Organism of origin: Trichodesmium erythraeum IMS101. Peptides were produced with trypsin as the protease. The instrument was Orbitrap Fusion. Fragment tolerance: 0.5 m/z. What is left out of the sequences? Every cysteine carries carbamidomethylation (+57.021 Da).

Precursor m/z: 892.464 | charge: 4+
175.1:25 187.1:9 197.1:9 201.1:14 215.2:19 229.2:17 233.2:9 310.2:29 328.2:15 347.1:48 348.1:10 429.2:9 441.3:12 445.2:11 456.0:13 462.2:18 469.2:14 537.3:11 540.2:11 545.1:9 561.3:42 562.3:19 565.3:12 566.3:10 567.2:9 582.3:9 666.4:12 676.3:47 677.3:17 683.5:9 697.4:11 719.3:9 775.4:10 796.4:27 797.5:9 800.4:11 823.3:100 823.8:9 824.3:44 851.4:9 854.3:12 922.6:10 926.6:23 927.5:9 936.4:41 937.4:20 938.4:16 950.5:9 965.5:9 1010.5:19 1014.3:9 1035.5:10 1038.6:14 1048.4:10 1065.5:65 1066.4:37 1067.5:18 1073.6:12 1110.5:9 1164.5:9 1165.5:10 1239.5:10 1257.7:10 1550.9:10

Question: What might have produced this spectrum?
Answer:
1) ITLIQQVLQQEVRPVLAEDGGDVELFDVDGDR | 99%

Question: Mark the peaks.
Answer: {"175.1": "y1", "347.1": "y3", "462.2": "y4", "561.3": "y5", "676.3": "y6", "823.3": "y7", "936.4": "y8", "1065.5": "y9", "1164.5": "y10", "215.2": "b2", "328.2": "b3", "441.3": "b4", "697.4": "b6", "796.4": "b7", "775.4": "b13++", "965.5": "b17++", "445.2": "y4-NH3", "1048.4": "y9-NH3", "197.1": "b2-H2O", "310.2": "b3-H2O", "187.1": "a2", "562.3": "y5 isotope", "677.3": "y6 isotope", "797.5": "b7 isotope", "937.4": "y8 isotope", "1066.4": "y9 isotope"}

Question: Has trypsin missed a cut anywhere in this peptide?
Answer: No, none.

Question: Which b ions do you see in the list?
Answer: b2, b3, b4, b6, b7, b13 and b17.

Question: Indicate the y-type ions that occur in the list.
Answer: y1, y3, y4, y5, y6, y7, y8, y9 and y10.

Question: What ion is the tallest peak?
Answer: The m/z 823.3 peak is y7, meaning the last 7 residues (FDVDGDR), charge 1+.